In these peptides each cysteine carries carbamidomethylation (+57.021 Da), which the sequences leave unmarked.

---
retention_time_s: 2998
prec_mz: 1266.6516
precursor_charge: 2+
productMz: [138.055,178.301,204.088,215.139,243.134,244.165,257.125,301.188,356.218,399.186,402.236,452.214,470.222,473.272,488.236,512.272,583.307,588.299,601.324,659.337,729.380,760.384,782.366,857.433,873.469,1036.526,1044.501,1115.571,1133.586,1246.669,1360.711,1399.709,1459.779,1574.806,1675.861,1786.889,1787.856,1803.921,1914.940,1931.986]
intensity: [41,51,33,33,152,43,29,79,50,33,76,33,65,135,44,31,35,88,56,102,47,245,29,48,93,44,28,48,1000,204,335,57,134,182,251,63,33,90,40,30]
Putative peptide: no confident match

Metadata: Proteolytic enzyme: trypsin. Spectra from Orbitrap Fusion Lumos, fragmentation method HCD.